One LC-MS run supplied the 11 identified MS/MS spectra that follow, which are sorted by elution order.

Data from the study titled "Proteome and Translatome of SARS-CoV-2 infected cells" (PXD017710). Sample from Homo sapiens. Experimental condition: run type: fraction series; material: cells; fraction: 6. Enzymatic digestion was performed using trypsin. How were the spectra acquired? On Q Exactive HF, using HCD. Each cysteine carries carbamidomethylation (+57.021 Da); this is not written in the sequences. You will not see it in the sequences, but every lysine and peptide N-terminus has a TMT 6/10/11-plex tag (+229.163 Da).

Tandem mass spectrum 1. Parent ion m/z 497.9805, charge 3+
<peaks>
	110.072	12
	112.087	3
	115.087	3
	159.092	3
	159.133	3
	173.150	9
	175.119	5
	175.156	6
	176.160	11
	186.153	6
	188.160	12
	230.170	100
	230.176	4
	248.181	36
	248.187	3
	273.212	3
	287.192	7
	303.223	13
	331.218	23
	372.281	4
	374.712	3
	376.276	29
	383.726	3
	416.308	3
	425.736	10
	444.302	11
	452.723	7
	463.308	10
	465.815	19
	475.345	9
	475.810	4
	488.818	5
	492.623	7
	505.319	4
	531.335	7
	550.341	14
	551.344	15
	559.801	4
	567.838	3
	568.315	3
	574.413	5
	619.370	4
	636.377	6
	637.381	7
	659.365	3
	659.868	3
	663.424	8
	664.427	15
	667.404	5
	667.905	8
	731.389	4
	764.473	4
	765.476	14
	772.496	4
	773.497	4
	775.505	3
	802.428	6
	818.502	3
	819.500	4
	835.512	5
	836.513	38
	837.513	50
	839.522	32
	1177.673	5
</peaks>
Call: TSSSRAVVVK, probability 90%
Monoisotopic mass: 1490.9186 Da
Share of listed intensity explained: 29%
Residues whose order the peaks leave open: S2-R5, A6-V7
Annotated peaks: imm. R-17 = 112.087, whole tag = 230.170, a1 = 303.223, b1 = 331.218, b5^2+ = 374.712, y1 = 376.276, y2 = 475.345, y3 = 574.413, b5-17 = 731.389, b6-17 = 802.428

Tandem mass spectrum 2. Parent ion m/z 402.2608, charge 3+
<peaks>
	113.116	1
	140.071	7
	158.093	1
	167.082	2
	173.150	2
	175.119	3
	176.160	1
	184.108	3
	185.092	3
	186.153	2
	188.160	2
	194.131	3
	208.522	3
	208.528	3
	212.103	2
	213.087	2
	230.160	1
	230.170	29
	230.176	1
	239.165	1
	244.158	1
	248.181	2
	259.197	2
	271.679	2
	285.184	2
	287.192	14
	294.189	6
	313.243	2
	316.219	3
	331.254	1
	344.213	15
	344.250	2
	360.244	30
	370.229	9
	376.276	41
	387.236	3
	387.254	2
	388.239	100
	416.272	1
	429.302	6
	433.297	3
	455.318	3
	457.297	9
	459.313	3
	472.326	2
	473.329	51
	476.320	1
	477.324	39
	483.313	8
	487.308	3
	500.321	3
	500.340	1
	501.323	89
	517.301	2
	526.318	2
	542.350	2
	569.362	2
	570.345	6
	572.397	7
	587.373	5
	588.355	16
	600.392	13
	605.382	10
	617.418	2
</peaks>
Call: GTLVQTK, probability 99%
Monoisotopic mass: 1203.7593 Da
Share of listed intensity explained: 82%
Residues whose order the peaks leave open: none
Annotated peaks: y2-18^2+ = 230.160, whole tag = 230.170, y2^2+ = 239.165, a1 = 259.197, b1 = 287.192, y3-18^2+ = 294.189, y4-17^2+ = 344.213, a2 = 360.244, b2-18 = 370.229, y1 = 376.276, b2 = 388.239, y2-18 = 459.313, a3 = 473.329, y2 = 477.324, b3-18 = 483.313, b3 = 501.323, a4 = 572.397, y3-18 = 587.373, y3-17 = 588.355, b4 = 600.392, y3 = 605.382

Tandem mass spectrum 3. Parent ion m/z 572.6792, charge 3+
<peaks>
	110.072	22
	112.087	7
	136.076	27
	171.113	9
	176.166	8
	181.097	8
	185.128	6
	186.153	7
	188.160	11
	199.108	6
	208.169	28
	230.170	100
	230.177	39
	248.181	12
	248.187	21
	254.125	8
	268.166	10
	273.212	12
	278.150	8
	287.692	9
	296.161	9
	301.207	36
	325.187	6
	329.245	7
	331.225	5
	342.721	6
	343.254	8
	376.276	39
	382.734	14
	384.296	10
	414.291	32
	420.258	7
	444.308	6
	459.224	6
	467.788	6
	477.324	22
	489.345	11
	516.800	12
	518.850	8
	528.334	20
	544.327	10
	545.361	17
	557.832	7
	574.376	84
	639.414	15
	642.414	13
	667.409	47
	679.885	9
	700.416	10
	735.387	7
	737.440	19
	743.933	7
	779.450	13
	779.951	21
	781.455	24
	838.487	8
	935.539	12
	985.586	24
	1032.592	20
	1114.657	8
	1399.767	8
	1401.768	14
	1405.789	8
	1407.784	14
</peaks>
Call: ALNRPPTYPTK, probability 99%
Monoisotopic mass: 1715.0136 Da
Share of listed intensity explained: 55%
Residues whose order the peaks leave open: none
Annotated peaks: imm. R-17 = 112.087, imm. Y = 136.076, internal PT-28 = 171.113, internal PT-18 = 181.097, internal PT = 199.108, whole tag = 230.170, a1 = 273.212, internal PPT-18 = 278.150, y3^2+ = 287.692, internal PPT = 296.161, b1 = 301.207, b4^2+ = 342.721, y1 = 376.276, b5-17^2+ = 382.734, b2 = 414.291, internal PPTY = 459.224, y2 = 477.324, y7^2+ = 516.800, b3 = 528.334, y3 = 574.376, b4-17 = 667.409, y4 = 737.440, y5 = 838.487, y6 = 935.539, y7 = 1032.592

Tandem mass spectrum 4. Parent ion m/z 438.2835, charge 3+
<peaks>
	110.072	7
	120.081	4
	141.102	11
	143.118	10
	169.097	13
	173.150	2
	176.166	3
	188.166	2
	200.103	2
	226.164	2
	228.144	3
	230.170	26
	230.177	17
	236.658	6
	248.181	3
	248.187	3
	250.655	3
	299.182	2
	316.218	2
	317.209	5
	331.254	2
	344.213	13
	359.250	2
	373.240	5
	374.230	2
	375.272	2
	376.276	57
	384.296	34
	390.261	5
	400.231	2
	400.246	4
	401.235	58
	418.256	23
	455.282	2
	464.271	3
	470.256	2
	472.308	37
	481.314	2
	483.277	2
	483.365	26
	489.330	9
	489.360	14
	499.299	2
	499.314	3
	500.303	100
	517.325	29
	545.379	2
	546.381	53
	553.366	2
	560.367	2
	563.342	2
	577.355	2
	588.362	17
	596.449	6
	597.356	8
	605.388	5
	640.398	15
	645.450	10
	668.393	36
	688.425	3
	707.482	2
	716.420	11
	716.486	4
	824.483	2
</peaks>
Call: NGVPAVGLK, probability 99%
Monoisotopic mass: 1311.8280 Da
Share of listed intensity explained: 62%
Residues whose order the peaks leave open: none
Annotated peaks: internal PA-28 = 141.102, internal PA = 169.097, whole tag = 230.170, a1 = 316.218, b1 = 344.213, y1-17 = 359.250, a2 = 373.240, y1 = 376.276, b2 = 401.235, a3 = 472.308, b3-17 = 483.277, y2 = 489.360, b3 = 500.303, y3 = 546.381, b4 = 597.356, a5 = 640.398, y4 = 645.450, b5 = 668.393, y5 = 716.486, b7 = 824.483

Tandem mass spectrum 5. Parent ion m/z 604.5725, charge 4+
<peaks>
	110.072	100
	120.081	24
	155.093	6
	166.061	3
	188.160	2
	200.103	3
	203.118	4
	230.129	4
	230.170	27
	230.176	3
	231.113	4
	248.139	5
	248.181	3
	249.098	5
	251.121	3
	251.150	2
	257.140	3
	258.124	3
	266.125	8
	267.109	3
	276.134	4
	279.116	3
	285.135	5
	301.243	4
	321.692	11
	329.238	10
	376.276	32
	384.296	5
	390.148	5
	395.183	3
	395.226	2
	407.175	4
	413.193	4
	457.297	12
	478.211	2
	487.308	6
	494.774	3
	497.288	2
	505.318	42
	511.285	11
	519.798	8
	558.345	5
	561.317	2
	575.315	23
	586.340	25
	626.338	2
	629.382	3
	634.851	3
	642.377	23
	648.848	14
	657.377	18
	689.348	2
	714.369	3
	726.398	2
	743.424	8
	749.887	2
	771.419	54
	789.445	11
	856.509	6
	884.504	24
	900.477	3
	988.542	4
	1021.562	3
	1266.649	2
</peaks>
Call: VQEANIHQFMAQFHEK, probability 99%
Monoisotopic mass: 2414.2571 Da
Share of listed intensity explained: 90%
Residues whose order the peaks leave open: none
Annotated peaks: imm. H = 110.072, imm. F = 120.081, internal AQ = 200.103, whole tag = 230.170, internal QF-28 = 248.139, internal HE-18 = 249.098, internal FM-28 = 251.121, internal IH = 251.150, internal FH-28 = 257.140, internal HQ = 266.125, internal HE = 267.109, internal QF = 276.134, internal FM = 279.116, internal FH = 285.135, a1 = 301.243, y3^2+ = 321.692, b1 = 329.238, y1 = 376.276, y4^2+ = 395.226, internal QFM = 407.175, internal HQF = 413.193, b2 = 457.297, internal QFMA = 478.211, y2-18 = 487.308, y6^2+ = 494.774, y2 = 505.318, b7^2+ = 511.285, a3 = 558.345, b8^2+ = 575.315, b3 = 586.340, a4 = 629.382, y3 = 642.377, b9^2+ = 648.848, b4 = 657.377, y9-17^2+ = 689.348, b10^2+ = 714.369, a5 = 743.424, b11^2+ = 749.887, b5 = 771.419, y4 = 789.445, a6 = 856.509, b6 = 884.504, y5-17 = 900.477, y6 = 988.542, b7 = 1021.562, y8 = 1266.649

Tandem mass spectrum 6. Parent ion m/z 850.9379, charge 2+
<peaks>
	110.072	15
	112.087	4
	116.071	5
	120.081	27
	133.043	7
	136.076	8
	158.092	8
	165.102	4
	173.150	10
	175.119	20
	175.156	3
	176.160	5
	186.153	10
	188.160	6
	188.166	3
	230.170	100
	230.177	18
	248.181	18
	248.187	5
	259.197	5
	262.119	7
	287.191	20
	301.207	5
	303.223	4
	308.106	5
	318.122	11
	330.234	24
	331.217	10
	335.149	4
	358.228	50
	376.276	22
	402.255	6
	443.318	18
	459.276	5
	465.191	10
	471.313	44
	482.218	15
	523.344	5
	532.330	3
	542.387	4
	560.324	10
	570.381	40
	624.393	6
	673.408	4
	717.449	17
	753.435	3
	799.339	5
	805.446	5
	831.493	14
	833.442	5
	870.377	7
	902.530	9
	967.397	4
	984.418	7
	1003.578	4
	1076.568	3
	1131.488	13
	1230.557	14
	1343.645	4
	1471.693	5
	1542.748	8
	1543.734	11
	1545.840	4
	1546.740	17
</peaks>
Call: GAIVFNATSEFCR, probability 99%
Monoisotopic mass: 1699.8555 Da
Share of listed intensity explained: 67%
Residues whose order the peaks leave open: S9-E10
Annotated peaks: imm. R-17 = 112.087, imm. F = 120.081, imm. C(cam) = 133.043, y1-17 = 158.092, y1 = 175.119, whole tag = 230.170, a1 = 259.197, internal FN = 262.119, b1 = 287.191, internal FC = 308.106, y2-17 = 318.122, a2 = 330.234, y2 = 335.149, b2 = 358.228, a3 = 443.318, y3-17 = 465.191, b3 = 471.313, y3 = 482.218, a4 = 542.387, b4 = 570.381, b5 = 717.449, y6 = 799.339, b6 = 831.493, y7 = 870.377, b7 = 902.530, y8-17 = 967.397, y8 = 984.418, b8 = 1003.578, y9 = 1131.488, y10 = 1230.557, y11 = 1343.645
Likely also present: TAGTICLETFK (2+, m/z 849.98): y1 = 376.276, b2 = 402.255, b3 = 459.276, y2 = 523.344, b4 = 560.324, y3 = 624.393, b5 = 673.408, y4 = 753.435, b6 = 833.442

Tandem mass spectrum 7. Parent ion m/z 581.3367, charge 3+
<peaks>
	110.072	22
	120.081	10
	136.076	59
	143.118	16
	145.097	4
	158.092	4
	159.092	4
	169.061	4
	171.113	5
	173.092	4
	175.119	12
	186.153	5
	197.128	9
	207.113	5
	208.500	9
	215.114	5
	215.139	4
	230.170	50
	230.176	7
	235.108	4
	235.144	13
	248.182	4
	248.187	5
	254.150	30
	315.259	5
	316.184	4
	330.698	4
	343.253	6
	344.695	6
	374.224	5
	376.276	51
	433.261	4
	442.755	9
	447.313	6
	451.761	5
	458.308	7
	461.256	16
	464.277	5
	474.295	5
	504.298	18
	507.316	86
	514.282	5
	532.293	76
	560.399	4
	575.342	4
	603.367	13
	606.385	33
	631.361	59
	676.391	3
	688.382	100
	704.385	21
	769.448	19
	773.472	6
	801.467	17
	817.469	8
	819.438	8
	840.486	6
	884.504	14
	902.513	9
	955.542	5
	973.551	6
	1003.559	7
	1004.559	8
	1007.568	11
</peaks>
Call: GSSAVGLTAYVMK, probability 99%
Monoisotopic mass: 1740.9850 Da
Share of listed intensity explained: 72%
Residues whose order the peaks leave open: G1-S2
Annotated peaks: imm. Y = 136.076, internal AV-28 = 143.118, internal TA-28 = 145.097, internal AV = 171.113, internal TA = 173.092, internal LT-18 = 197.128, internal AY-28 = 207.113, internal LT = 215.139, whole tag = 230.170, internal AY = 235.108, b2 = 374.224, y1 = 376.276, a3 = 433.261, b3 = 461.256, a4 = 504.298, y2 = 507.316, b4-18 = 514.282, b4 = 532.293, a5 = 603.367, y3 = 606.385, b5 = 631.361, b6 = 688.382, y4 = 769.448, a7 = 773.472, b7 = 801.467, y5 = 840.486, b8-18 = 884.504, b8 = 902.513, b9-18 = 955.542, b9 = 973.551
Likely also present: LMTEILGR (2+, m/z 581.35): y1 = 175.119, y4 = 458.308, b2 = 474.295, b3 = 575.342, b4 = 704.385, b5 = 817.469, y7 = 819.438

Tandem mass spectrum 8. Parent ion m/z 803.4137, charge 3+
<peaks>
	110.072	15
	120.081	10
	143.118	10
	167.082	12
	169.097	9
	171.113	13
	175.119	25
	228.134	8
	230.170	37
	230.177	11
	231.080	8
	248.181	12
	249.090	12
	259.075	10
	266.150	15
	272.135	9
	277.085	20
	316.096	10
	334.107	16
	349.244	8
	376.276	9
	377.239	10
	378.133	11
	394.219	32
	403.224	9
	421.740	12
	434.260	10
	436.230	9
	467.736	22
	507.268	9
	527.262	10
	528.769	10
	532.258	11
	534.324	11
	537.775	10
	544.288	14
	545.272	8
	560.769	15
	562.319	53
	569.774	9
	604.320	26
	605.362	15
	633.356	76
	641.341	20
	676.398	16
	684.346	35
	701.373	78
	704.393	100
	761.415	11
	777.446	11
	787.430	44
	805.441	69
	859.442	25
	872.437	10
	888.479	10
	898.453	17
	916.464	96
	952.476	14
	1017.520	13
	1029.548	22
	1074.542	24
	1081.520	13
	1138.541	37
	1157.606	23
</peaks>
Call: FGQAATM(ox)EGIGAIGGTPPAFNR, probability 99%
Monoisotopic mass: 2407.2157 Da
Share of listed intensity explained: 82%
Residues whose order the peaks leave open: G11-A12, G15-T16, F20-N21
Annotated peaks: imm. F = 120.081, internal GI-28 = 143.118, internal PA = 169.097, internal GI = 171.113, y1 = 175.119, internal GIG = 228.134, whole tag = 230.170, internal TM(ox)-18 = 231.080, internal TM(ox) = 249.090, internal M(ox)E-18 = 259.075, internal PPA = 266.150, y2-17 = 272.135, internal M(ox)E = 277.085, internal M(ox)EG-18 = 316.096, internal M(ox)EG = 334.107, a1 = 349.244, b1 = 377.239, internal TM(ox)E = 378.133, b2 = 434.260, y3 = 436.230, y4 = 507.268, internal PPAFN = 527.262, a3 = 534.324, b3 = 562.319, y5 = 604.320, a4 = 605.362, b4 = 633.356, a5 = 676.398, y6-17 = 684.346, y6 = 701.373, b5 = 704.393, a6 = 777.446, b6-18 = 787.430, b6 = 805.441, y8 = 859.442, b7-64 = 888.479, y9-18 = 898.453, y9 = 916.464, b7 = 952.476, b8-64 = 1017.520, y10 = 1029.548, b9-64 = 1074.542, b8 = 1081.520, b9 = 1138.541, y12 = 1157.606

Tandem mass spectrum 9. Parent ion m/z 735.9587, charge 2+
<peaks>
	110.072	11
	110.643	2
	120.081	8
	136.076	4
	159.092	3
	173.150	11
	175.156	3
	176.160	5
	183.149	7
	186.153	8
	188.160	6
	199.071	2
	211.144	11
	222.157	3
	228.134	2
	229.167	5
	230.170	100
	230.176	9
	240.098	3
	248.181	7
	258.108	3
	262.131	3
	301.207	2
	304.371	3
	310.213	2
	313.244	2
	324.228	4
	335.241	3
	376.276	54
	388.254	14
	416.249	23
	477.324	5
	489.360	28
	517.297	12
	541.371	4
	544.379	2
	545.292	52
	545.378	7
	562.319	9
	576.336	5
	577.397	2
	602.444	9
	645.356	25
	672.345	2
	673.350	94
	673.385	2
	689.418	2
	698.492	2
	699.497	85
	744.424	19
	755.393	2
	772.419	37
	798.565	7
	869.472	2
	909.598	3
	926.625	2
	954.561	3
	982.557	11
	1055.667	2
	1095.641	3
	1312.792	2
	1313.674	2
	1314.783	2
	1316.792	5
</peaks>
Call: WEQVPLIK, probability 99%
Monoisotopic mass: 1469.9012 Da
Share of listed intensity explained: 81%
Residues whose order the peaks leave open: none
Annotated peaks: imm. W = 159.092, internal PL-28 = 183.149, internal PL = 211.144, internal QV = 228.134, whole tag = 230.170, internal EQ-18 = 240.098, internal EQ = 258.108, internal VPL = 310.213, internal PLI = 324.228, y1 = 376.276, a1 = 388.254, b1 = 416.249, y2 = 489.360, a2 = 517.297, b2 = 545.292, y3 = 602.444, a3 = 645.356, b3 = 673.350, y4 = 699.497, a4 = 744.424, b4-17 = 755.393, b4 = 772.419, y5 = 798.565, b5 = 869.472, y6-17 = 909.598, y6 = 926.625, a6 = 954.561, b6 = 982.557, y7 = 1055.667, b7 = 1095.641

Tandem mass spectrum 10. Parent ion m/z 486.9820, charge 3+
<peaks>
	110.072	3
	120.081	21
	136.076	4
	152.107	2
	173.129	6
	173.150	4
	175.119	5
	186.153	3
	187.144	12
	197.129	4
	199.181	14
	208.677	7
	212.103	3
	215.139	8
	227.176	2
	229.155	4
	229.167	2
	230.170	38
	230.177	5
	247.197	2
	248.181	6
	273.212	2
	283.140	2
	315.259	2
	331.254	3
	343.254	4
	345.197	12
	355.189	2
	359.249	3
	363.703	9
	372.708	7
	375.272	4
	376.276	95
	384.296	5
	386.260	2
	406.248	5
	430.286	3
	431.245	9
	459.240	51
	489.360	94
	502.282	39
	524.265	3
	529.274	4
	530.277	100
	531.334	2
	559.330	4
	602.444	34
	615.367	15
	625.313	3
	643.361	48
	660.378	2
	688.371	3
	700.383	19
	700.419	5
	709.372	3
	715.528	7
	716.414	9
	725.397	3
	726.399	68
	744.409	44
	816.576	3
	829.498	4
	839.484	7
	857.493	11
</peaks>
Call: DNALTLLIK, probability 99%
Monoisotopic mass: 1457.9223 Da
Share of listed intensity explained: 81%
Residues whose order the peaks leave open: none
Annotated peaks: internal LT-28 = 187.144, internal LT-18 = 197.129, internal LL-28 = 199.181, internal LT = 215.139, internal LL = 227.176, whole tag = 230.170, b1 = 345.197, y1-17 = 359.249, y1 = 376.276, a2 = 431.245, b2 = 459.240, y2 = 489.360, a3 = 502.282, b3 = 530.277, y3 = 602.444, a4 = 615.367, b4 = 643.361, y4 = 715.528, a5 = 716.414, b5-18 = 726.399, b5 = 744.409, y5 = 816.576, a6 = 829.498, b6-18 = 839.484, b6 = 857.493

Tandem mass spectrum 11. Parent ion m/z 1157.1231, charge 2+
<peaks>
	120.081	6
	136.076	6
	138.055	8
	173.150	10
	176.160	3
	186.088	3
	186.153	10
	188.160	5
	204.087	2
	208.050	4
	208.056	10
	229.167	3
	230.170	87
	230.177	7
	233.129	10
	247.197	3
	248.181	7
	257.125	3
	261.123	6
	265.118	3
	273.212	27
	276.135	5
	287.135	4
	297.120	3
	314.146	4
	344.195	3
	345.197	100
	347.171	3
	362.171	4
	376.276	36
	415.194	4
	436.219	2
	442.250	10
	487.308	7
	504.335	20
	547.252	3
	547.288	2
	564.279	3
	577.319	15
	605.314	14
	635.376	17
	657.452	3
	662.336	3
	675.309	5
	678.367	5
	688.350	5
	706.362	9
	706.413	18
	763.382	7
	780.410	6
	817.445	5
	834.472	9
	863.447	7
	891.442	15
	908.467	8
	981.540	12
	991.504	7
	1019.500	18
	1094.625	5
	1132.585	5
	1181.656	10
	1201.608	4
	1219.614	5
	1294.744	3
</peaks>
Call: DPYTGQQISLFQAMQK, probability 99%
Monoisotopic mass: 2312.2240 Da
Share of listed intensity explained: 80%
Residues whose order the peaks leave open: none
Annotated peaks: imm. F = 120.081, imm. Y = 136.076, internal GQ = 186.088, whole tag = 230.170, internal PY-28 = 233.129, internal QQ = 257.125, internal PY = 261.123, internal YT = 265.118, internal FQ = 276.135, internal TGQ = 287.135, internal GQQ = 314.146, b1 = 345.197, internal FQA = 347.171, internal PYT = 362.171, y1 = 376.276, internal TGQQ = 415.194, b2 = 442.250, y2-17 = 487.308, y2 = 504.335, internal PYTGQ = 547.252, a3 = 577.319, b3 = 605.314, y3 = 635.376, internal PYTGQQ = 675.309, a4 = 678.367, b4-18 = 688.350, b4 = 706.362, y4 = 706.413, b5 = 763.382, y5-17 = 817.445, y5 = 834.472, a6 = 863.447, b6 = 891.442, y6 = 981.540, a7 = 991.504, b7 = 1019.500, y7 = 1094.625, b8 = 1132.585, y8 = 1181.656, b9-18 = 1201.608, b9 = 1219.614, y9 = 1294.744